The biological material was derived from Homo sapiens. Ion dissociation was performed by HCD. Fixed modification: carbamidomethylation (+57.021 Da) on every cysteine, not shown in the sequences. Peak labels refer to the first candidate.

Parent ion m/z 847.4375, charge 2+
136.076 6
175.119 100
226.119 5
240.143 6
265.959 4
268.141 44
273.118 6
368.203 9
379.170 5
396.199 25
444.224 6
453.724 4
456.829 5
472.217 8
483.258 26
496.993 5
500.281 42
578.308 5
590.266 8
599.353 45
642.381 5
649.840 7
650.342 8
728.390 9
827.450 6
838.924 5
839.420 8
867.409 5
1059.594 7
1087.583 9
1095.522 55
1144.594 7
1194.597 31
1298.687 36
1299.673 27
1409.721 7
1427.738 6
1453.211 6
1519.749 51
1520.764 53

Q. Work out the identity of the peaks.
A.
y1 +R: 175.119
y4 +PLD: 500.281
y5 +V: 599.353
y6 +E: 728.390
y7 +V: 827.450
y9 +PY: 1087.583
y10 +G: 1144.594
y12 +PG: 1298.687
y12++: 649.840
b2 +[-17.0265]-QR: 268.141
b3 +Q: 396.199
b8: 867.409
b10 +VE: 1095.522
b11 +V: 1194.597
b14 +PLD: 1519.749
y2-NH3: 273.118
y4-NH3: 483.258
y13-NH3: 1409.721
b3-NH3: 379.170
b6-NH3: 590.266
a2: 240.143
a3: 368.203
a8: 839.420
prec-NH3++: 838.924
int(QP): 226.119
int(PGGPY): 472.217
imm. Y: 136.076
y12++ isotope: 650.342
b14 isotope: 1520.764

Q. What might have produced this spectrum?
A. [-17.0265]-QRQPGGPYVEVPLDR [almost certain, 99%]

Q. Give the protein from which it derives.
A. Cell cycle control protein 50B (TMEM30B, Q3MIR4), residues 179 to 193.